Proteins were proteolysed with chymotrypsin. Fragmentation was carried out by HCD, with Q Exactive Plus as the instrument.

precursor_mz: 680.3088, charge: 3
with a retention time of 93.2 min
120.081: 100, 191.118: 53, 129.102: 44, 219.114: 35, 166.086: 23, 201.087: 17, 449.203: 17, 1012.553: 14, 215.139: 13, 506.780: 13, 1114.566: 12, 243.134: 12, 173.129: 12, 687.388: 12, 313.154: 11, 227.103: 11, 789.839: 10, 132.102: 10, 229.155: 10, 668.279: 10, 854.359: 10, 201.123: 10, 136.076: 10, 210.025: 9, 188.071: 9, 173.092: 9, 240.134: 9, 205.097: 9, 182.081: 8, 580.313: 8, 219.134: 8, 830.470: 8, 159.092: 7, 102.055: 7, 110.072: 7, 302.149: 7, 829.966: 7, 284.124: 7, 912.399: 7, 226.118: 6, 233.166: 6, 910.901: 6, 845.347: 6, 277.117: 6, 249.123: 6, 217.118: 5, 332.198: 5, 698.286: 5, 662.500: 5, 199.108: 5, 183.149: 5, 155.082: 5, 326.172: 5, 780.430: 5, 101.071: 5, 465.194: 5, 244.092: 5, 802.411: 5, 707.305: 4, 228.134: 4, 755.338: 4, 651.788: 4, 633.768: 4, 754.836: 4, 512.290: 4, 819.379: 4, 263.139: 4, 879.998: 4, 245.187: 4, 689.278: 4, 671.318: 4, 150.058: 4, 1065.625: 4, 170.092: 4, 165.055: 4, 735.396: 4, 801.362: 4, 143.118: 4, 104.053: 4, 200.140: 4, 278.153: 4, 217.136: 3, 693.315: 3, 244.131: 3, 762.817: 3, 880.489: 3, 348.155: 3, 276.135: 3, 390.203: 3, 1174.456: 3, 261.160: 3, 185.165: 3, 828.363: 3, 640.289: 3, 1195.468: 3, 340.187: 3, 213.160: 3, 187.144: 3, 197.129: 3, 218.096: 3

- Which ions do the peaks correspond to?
  imm. F (120.081) | a2 (191.118) | b2 (219.114) | y1 (166.086) | y2 (313.154) | y12^2 (789.839) | y13^2 (854.359) | imm. E (102.055) | y14^2 (910.901) | y13-H2O^2 (845.347) | b3 (332.198) | y11-H2O^2 (707.305) | y10^2 (651.788) | y4 (512.290) | y6 (801.362) | FIE internal (390.203) | y9 (1174.456) | b13^2 (828.363)

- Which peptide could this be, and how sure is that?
  AFIEFEKEEDC(+57.02)EKAFF
Estimated confidence: 99%

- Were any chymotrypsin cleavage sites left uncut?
  3, namely after F2, F5 and F15.

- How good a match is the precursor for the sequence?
  Computed m/z 680.3083, giving +0.8 ppm error.

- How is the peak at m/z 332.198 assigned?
  m/z 332.198, ion b3, the first 3 residues (AFI), charge 1+.

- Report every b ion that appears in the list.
  b2, b3 and b13.